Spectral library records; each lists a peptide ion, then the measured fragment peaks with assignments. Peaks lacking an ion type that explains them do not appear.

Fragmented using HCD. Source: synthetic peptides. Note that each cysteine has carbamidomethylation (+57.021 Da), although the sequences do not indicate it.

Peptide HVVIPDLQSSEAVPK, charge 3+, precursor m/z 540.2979
[110.071, 13] (Imm-H); [129.102, 8] (y1-H2O); [130.086, 3] (y1-NH3); [147.113, 9] (y1); [175.071, 3] (int. SS); [185.092, 2] (int. PD-CO);
[199.071, 3] (int. SE-H2O); [199.144, 2] (int. VV); [201.087, 4] (int. EA); [209.140, 23] (a2); [213.087, 13] (int. PD); [217.082, 4] (int. SE);
[226.155, 13] (y2-H2O); [237.135, 46] (b2); [242.150, 5] (int. LQ); [244.165, 100] (y2); [273.674, 2] (b5++); [286.103, 5] (int. SSE-H2O);
[288.119, 10] (int. SEA); [304.114, 6] (int. SSE); [318.192, 19] (b3-H2O); [326.169, 4] (int. IPD); [336.203, 47] (b3); [343.235, 7] (y3);
[375.151, 22] (int. SSEA); [387.731, 3] (b7++); [414.216, 5] (y8-H2O++); [414.272, 6] (y4); [421.292, 11] (a4); [449.287, 82] (b4);
[454.231, 3] (int. PDLQ); [543.314, 4] (y5); [630.346, 9] (y6); [661.367, 67] (b6); [717.378, 25] (y7); [746.459, 3] (a7);
[774.452, 10] (b7); [827.422, 2] (y8-H2O); [828.411, 7] (y8-NH3); [845.437, 6] (y8)
Est. probability: 0.99

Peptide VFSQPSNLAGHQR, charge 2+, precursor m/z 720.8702
[101.070, 1] (Imm-Q); [120.080, 3] (Imm-F); [175.118, 2] (y1); [216.098, 7] (int. SQ); [219.149, 21] (a2); [247.144, 29] (b2);
[303.177, 5] (y2); [316.165, 3] (b3-H2O); [334.173, 5] (b3); [345.153, 2] (int. FSQ-H2O); [363.165, 3] (int. FSQ); [434.241, 2] (a4);
[440.235, 2] (y3); [444.223, 10] (b4-H2O); [462.236, 7] (b4); [490.256, 26] (y9++); [497.260, 9] (y4); [545.279, 8] (y10-H2O++);
[545.776, 11] (y10-NH3++); [554.292, 5] (y10++); [568.295, 10] (y5); [589.291, 4] (y11-NH3++); [597.801, 26] (y11++); [662.826, 4] (y12-NH3++);
[671.339, 14] (y12++); [681.385, 4] (y6); [711.863, 12] (precursor-H2O++); [712.361, 21] (precursor-NH3++); [795.409, 3] (y7); [882.456, 6] (y8);
[926.460, 1] (b9-H2O); [944.473, 1] (b9); [962.477, 3] (y9-NH3); [979.506, 100] (y9); [1107.560, 4] (y10); [1138.566, 4] (b11);
[1177.570, 2] (y11-NH3); [1194.596, 14] (y11)
Est. probability: 0.99

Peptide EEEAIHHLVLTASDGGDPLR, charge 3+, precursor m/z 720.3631
[241.081, 9] (b2-H2O); [259.093, 12] (b2); [385.255, 63] (y3); [471.229, 21] (b8-H2O++); [480.233, 35] (b8++); [520.763, 35] (b9-H2O++);
[529.767, 67] (b9++); [557.307, 14] (y5); [577.304, 27] (b10-H2O++); [586.310, 55] (b10++); [614.325, 60] (y6); [627.827, 68] (b11-H2O++);
[636.833, 32] (b11++); [663.346, 43] (b12-H2O++); [672.353, 19] (b12++); [706.861, 14] (b13-H2O++); [711.351, 10] (y7-H2O); [714.359, 47] (precursor-H2O+++);
[715.869, 14] (b13++); [729.353, 52] (y7); [764.377, 15] (b14-H2O++); [773.375, 19] (b14++); [794.420, 13] (y15++); [816.386, 100] (y8);
[828.365, 9] (b7-H2O); [846.381, 12] (b7); [886.481, 11] (y17++); [887.421, 58] (y9); [941.460, 9] (b8-H2O); [951.005, 15] (y18++);
[959.460, 15] (b8); [988.470, 61] (y10); [1040.511, 12] (b9-H2O); [1058.531, 22] (b9); [1101.554, 35] (y11); [1200.635, 9] (y12)
Est. probability: 0.99

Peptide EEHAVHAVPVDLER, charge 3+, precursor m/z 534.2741
[110.071, 6] (Imm-H); [169.134, 8] (int. VP-CO); [175.119, 8] (y1); [197.129, 4] (int. VP); [231.097, 4] (a2); [241.082, 4] (b2-H2O);
[259.092, 3] (b2); [308.172, 3] (int. HAV); [312.155, 3] (int. PVD); [343.156, 30] (b6-H2O++); [352.161, 34] (b6++); [364.702, 39] (y6++);
[378.139, 2] (b3-H2O); [378.675, 25] (b7-H2O++); [387.680, 38] (b7++); [396.151, 2] (b3); [417.245, 11] (y3); [428.210, 5] (b8-H2O++);
[437.214, 9] (b8++); [449.180, 2] (b4-H2O); [467.189, 4] (b4); [528.271, 3] (precursor-H2O+++); [532.273, 18] (y4); [548.244, 3] (b5-H2O);
[566.254, 5] (b5); [631.341, 13] (y5); [671.867, 3] (y12++); [685.300, 7] (b6-H2O); [703.313, 6] (b6); [711.363, 2] (y6-NH3);
[728.394, 100] (y6); [746.357, 2] (a7); [756.342, 8] (b7-H2O); [774.353, 15] (b7); [827.466, 6] (y7); [855.410, 4] (b8-H2O);
[873.421, 6] (b8); [898.504, 3] (y8)
Est. probability: 0.99